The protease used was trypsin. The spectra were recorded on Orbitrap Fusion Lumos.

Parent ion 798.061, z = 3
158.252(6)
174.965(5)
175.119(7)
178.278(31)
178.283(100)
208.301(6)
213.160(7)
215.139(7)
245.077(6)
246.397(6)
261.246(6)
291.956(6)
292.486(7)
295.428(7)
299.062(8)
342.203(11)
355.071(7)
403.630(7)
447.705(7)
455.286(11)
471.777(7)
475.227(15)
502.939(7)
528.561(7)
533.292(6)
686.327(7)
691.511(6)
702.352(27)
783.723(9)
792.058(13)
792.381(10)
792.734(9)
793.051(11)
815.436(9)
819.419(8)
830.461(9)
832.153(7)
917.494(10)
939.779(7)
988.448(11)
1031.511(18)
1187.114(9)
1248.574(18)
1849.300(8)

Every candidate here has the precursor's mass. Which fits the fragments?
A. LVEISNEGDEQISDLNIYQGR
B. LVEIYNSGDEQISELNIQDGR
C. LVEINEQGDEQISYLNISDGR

LVEIYNSGDEQISELNIQDGR, choice B. Compare the matched b and y ions: 4 for A, 10 for B and 4 for C.

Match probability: 0.99
Matched peaks: 175.119 y1; 213.160 b2; 342.203 b3; 455.286 b4; 475.227 y4; 702.352 y6; 792.058 precursor-H2O+++; 792.381 precursor-NH3+++; 815.436 y7; 819.419 b7; 1031.511 y9; 1248.574 b11